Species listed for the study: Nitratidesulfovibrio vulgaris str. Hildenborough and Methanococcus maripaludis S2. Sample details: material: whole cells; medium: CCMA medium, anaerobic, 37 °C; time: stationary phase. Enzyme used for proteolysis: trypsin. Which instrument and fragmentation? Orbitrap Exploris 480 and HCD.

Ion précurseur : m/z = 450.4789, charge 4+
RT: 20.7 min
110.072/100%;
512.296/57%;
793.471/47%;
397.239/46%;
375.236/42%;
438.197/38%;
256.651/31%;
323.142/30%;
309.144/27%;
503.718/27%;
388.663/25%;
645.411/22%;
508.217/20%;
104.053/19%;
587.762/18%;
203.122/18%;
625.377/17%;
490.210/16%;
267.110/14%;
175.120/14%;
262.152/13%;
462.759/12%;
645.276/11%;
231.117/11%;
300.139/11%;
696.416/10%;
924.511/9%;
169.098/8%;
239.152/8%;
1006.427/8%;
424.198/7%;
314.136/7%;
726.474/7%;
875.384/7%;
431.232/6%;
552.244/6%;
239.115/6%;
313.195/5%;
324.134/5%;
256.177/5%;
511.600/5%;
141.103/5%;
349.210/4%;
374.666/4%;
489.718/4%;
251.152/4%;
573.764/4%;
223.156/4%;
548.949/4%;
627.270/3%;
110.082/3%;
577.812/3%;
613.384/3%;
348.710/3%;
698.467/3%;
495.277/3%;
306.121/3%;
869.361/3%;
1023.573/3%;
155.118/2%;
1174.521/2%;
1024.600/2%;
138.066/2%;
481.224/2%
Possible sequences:
* HEGPSHMVMPAIHLSR	99%
PTMs: none; Chemical formula: C77H123N25O21S2; Monoisotopic mass: 1797.8767 Da; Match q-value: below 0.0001; Protein's organism: Nitratidesulfovibrio vulgaris; Observed mass: 1797.886 Da; Order not shown by the fragments: H1-E2, P4-S5
Matched peaks: 175.120 = y1+ | 262.152 = y2+ | 375.236 = y3+ | 512.296 = y4+ | 256.651 = y4++ | 625.377 = y5+ | 313.195 = y5++ | 696.416 = y6+ | 348.710 = y6++ | 793.471 = y7+ | 397.239 = y7++ | 924.511 = y8+ | 462.759 = y8++ | 1023.573 = y9+ | 577.812 = y10++ | 431.232 = y11+++ | 511.600 = y14+++ | 267.110 = b2+ | 324.134 = b3+ | 508.217 = b5+ | 645.276 = b6+ | 323.142 = b6++ | 388.663 = b7++ | 875.384 = b8+ | 438.197 = b8++ | 1006.427 = b9+ | 503.718 = b9++ | 552.244 = b10++ | 1174.521 = b11+ | 587.762 = b11++ | 306.121 = b3-H2O+ | 490.210 = b5-H2O+ | 627.270 = b6-H2O+ | 314.136 = b6-H2O++ | 239.115 = a2+ | 141.103 = internal PA-CO | 169.098 = internal PA | 203.122 = internal MV-CO | 223.156 = internal IH-CO | 231.117 = internal MV | 251.152 = internal IH | 300.139 = internal MPA | 104.053 = imm. M | 110.072 = imm. H